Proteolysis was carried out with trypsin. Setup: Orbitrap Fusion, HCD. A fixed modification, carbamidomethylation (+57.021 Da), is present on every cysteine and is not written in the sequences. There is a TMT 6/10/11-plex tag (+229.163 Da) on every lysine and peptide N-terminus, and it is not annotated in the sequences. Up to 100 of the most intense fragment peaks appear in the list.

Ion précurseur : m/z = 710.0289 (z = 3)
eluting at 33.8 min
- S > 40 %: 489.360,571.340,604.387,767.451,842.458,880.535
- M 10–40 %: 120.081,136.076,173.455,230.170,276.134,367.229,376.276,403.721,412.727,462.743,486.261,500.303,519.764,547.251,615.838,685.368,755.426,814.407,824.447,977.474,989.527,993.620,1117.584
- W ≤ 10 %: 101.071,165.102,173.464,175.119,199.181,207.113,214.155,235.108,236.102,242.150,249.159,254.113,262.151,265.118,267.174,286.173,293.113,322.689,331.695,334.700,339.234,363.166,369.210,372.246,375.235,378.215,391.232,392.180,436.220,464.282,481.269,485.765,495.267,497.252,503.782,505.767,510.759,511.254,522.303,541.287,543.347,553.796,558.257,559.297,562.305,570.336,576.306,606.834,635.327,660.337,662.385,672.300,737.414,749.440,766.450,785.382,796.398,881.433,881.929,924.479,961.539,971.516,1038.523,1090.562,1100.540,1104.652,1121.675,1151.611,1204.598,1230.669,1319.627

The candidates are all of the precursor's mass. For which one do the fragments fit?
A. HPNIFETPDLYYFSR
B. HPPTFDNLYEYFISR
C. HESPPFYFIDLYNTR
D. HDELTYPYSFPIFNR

B fits best. In terms of matched b and y ions, the counts are 6 for A, 21 for B, 7 for C and 4 for D.

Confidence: 99%
Annotated peaks: y1 at 175.119, y2 at 262.151, y3 at 375.235, y4 at 522.303, y5 at 685.368, y6 at 814.407, y7 at 977.474, y8 at 1090.562, y9 at 1204.598, y10 at 1319.627, y14++ at 881.433, b1 at 367.229, b2 at 464.282, b4 at 662.385, b4++ at 331.695, b6 at 924.479, b6++ at 462.743, b7 at 1038.523, b7++ at 519.764, b8 at 1151.611, b8++ at 576.306, y6-H2O at 796.398, b4-H2O++ at 322.689, b7-H2O++ at 510.759, b7-NH3++ at 511.254, a1 at 339.234, PPTFD internal at 558.257, PPTFDN internal at 672.300, imm F at 120.081, imm Y at 136.076, tag ion at 230.170, y14++ 13C at 881.929